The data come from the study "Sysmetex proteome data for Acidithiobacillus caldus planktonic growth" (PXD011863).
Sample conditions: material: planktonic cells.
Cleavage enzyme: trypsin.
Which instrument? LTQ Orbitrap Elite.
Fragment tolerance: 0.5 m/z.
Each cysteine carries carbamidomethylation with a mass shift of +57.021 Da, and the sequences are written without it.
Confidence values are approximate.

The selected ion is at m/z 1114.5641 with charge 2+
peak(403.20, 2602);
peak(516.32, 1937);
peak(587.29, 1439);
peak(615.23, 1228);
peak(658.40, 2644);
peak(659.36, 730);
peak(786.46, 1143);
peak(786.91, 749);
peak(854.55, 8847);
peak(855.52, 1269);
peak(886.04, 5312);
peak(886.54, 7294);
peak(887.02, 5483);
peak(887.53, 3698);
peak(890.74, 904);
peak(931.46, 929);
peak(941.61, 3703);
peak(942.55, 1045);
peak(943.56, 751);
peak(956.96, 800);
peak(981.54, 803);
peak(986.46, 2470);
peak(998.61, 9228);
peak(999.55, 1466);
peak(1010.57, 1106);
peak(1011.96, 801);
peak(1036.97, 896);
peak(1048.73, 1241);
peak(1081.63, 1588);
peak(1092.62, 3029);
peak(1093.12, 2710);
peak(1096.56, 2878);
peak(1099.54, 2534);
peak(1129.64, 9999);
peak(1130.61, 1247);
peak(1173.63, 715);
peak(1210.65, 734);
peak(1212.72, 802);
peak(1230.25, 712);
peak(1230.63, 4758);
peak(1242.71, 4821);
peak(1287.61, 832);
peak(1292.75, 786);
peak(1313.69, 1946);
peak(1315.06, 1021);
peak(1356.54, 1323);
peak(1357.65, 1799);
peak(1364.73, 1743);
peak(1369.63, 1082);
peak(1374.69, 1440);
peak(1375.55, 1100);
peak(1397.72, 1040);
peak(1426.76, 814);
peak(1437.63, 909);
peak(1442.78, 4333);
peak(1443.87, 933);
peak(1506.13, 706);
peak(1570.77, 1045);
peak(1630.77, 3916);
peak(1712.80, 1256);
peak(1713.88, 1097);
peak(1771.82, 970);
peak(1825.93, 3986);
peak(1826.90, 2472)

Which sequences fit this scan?
LGDLAQGMEALMGSPVAALPMR
Conf.: 99%

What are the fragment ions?
403.20 y3; 516.32 y4; 587.29 y5; 658.40 y6; 659.36 y6 M+1; 786.46 b8; 854.55 y8; 855.52 y8 M+1; 941.61 y9; 942.55 y9 M+1; 981.54 y10-NH3; 986.46 b10; 998.61 y10; 999.55 y10 M+1; 1081.63 b11-H2O; 1099.54 b11; 1129.64 y11; 1130.61 y11 M+1; 1230.63 b12; 1242.71 y12; 1287.61 b13; 1313.69 y13; 1357.65 b14-NH3; 1374.69 b14; 1375.55 b14 M+1; 1442.78 y14; 1443.87 y14 M+1; 1570.77 b16; 1630.77 y16; 1712.80 b18; 1713.88 b18 M+1; 1825.93 b19; 1826.90 b19 M+1

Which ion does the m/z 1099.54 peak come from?
Peak at m/z 1099.54, assigned b11: the first 11 residues (LGDLAQGMEAL), charge 1+.

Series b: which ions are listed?
b8, b10, b11, b12, b13, b14, b16, b18 and b19.

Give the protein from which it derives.
DUF1641 domain-containing protein (BAE27_04930, A0A1E7YP67), residues 24 to 45.